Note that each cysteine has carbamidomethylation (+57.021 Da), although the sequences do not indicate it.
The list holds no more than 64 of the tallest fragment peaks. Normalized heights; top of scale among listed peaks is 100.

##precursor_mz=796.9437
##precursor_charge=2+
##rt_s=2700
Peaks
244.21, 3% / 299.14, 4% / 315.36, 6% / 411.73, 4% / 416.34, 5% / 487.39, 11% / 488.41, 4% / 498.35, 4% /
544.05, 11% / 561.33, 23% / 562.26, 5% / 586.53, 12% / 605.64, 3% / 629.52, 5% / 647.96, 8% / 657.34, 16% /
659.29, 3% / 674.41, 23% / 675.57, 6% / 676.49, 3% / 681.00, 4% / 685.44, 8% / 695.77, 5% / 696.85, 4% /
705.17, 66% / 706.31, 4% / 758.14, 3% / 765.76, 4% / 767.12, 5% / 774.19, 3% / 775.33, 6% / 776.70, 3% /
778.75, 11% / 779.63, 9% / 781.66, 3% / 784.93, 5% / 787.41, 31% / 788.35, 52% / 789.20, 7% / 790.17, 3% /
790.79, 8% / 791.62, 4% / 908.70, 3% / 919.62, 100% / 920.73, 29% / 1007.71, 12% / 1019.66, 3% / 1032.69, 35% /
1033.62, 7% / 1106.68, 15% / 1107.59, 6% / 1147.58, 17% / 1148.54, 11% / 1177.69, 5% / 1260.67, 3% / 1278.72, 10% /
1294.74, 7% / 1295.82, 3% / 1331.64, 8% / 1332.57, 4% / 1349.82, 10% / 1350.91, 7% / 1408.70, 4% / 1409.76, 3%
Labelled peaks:
| m/z | ion |
|---|---|
| 244.21 | y2 |
| 299.14 | b3 |
| 315.36 | y3 |
| 411.73 | y8^2 |
| 416.34 | y4 |
| 487.39 | y5 |
| 488.41 | y5 M+1 |
| 561.33 | b5 |
| 562.26 | b5 M+1 |
| 586.53 | y6 |
| 647.96 | y12^2 |
| 657.34 | b6-17 |
| 674.41 | b6 |
| 675.57 | b6 M+1 |
| 685.44 | y7 |
| 705.17 | y13^2 |
| 788.35 | precursor-18^2 |
| 919.62 | y9 |
| 920.73 | y9 M+1 |
| 1007.71 | b9 |
| 1032.69 | y10 |
| 1033.62 | y10 M+1 |
| 1106.68 | b10 |
| 1107.59 | b10 M+1 |
| 1147.58 | y11 |
| 1148.54 | y11 M+1 |
| 1177.69 | b11 |
| 1260.67 | b12-18 |
| 1278.72 | b12 |
| 1294.74 | y12 |
| 1295.82 | y12 M+1 |
| 1349.82 | b13 |
| 1350.91 | b13 M+1 |
Best candidate: AINFDLPHVVATAPK
Est. probability: 99%
PTMs: none | Formula: C74H117N19O20 | Calculated mass: 1591.8722 Da | Precursor mass error: +0.4 ppm | Bonds covered: 12 of 14 | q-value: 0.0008 | Termini: one end was not made by the enzyme | Order taken from the database: A1-I2, P14-K15

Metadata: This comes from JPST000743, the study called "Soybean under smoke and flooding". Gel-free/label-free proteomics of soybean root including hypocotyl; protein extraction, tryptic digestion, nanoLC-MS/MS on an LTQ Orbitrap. The sample: organism: Glycine max. The protein sample was treated with trypsin for digestion. Mass spectrometer used: LTQ Orbitrap. Fragment masses are of low resolution, good to about 0.5 m/z.